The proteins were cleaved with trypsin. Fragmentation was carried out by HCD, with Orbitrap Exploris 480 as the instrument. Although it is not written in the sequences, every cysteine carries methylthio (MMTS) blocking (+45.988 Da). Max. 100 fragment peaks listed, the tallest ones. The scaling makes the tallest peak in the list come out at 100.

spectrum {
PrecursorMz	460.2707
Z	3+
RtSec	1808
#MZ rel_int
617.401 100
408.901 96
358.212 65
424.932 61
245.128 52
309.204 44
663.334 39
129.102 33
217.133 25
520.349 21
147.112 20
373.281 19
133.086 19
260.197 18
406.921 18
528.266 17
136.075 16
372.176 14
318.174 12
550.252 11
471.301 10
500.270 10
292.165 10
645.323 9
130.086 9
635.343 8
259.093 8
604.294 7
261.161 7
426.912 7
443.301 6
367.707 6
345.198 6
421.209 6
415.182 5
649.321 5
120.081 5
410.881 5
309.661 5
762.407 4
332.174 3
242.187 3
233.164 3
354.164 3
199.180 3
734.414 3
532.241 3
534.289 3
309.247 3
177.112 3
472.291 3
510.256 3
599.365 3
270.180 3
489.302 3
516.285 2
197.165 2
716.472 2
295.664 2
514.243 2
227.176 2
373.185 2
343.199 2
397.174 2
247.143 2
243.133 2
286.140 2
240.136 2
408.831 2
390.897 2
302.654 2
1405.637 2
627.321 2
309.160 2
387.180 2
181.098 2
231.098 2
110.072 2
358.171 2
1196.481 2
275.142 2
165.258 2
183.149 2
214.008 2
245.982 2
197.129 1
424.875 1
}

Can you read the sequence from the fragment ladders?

The precursor ion at m/z 460.2707 carries charge 3+, so its neutral mass is 1377.790 Da.

y series, read from the C-terminus, starting from water plus a proton (19.018):
y1 147.112: +128.094 = K
y2 260.197: +113.085 = L/I
y3 373.281: +113.084 = L/I
y4 520.349: +147.068 = F
y5 617.401: +97.052 = P
y6 716.472: +99.071 = V
Step from the final y ion to the whole peptide (MH+): 662.33 = a gap that this step does not resolve

b series, read from the N-terminus, starting from a proton (1.007):
b2 292.165: +291.158 = a gap that may be K + Y (this step gives no order)
b3 421.209: +129.044 = E
b4 550.252: +129.043 = E
b5 663.334: +113.082 = L/I
b6 762.407: +99.073 = V

Combined: {291.158}EELVPFLLK. These steps give only the mass of each gap. L = Leu or Ile.

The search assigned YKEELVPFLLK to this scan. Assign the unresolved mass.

291.158 = YK (calculated 291.158)
Its calculated mass is 1377.791 Da, and the precursor gives 1377.790.

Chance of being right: 99%
Marked peaks:
imm. F: 120.081
y1-H2O+: 129.102
y1-NH3+: 130.086
imm. Y: 136.075
y1+: 147.112
y2-H2O+: 242.187
y2+: 260.197
b2-NH3+: 275.142
b2+: 292.165
y5++: 309.204
b5++: 332.174
int(EEL-H2O): 354.164
int(PFL): 358.212
int(EEL): 372.176
y3+: 373.281
b3+: 421.209
int(KEEL): 500.270
y4+: 520.349
b4-H2O+: 532.241
b4+: 550.252
y10-H2O++: 599.365
y5+: 617.401
a5+: 635.343
b5-H2O+: 645.323
b5+: 663.334
y6+: 716.472
b6+: 762.407